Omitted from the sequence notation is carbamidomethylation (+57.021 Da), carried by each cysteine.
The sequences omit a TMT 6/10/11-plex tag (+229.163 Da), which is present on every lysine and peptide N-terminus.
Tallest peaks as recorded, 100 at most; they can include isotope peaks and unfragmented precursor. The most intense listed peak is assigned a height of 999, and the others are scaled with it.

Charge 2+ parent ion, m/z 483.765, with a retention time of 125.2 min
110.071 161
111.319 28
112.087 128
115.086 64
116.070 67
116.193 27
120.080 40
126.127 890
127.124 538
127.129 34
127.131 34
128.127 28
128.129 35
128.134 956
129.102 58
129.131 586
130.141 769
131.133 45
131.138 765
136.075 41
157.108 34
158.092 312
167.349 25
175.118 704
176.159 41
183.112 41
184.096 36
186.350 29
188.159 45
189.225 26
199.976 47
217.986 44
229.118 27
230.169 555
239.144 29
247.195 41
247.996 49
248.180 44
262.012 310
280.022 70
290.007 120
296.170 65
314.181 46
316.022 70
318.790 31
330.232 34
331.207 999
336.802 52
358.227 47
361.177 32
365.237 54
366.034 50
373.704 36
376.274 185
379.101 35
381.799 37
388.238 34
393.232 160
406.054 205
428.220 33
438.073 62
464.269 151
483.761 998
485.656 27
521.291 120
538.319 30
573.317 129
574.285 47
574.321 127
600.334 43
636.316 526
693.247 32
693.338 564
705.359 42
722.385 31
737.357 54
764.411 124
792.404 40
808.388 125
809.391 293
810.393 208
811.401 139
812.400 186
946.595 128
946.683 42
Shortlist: {"YAGDGVR": 0.95}
Elemental formula: C39[13C]4H68N11[15N]O13
Calculated monoisotopic mass: 965.5133 Da
Precursor neutral mass: 965.515 Da
Order taken from the database: none
Marked peaks: 112.087 imm. R-NH3; 126.127 reporter; 127.124 reporter; 127.129 reporter; 127.131 reporter; 128.127 reporter; 128.129 reporter; 128.134 reporter; 129.131 reporter; 130.141 reporter; 131.133 reporter; 131.138 reporter; 136.075 imm. Y; 157.108 y1-H2O; 158.092 y1-NH3; 175.118 y1; 230.169 cleaved tag; 314.181 y3-NH3; 331.207 y3; 365.237 a1; 393.232 b1; 428.220 y4-H2O; 464.269 b2; 483.761 parent++; 521.291 b3; 636.316 b4; 693.338 b5; 764.411 a6; 792.404 b6

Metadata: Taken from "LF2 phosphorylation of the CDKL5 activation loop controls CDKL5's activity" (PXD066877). Taxonomy: Chlamydomonas reinhardtii. The digesting enzyme was trypsin. Frag. method: HCD.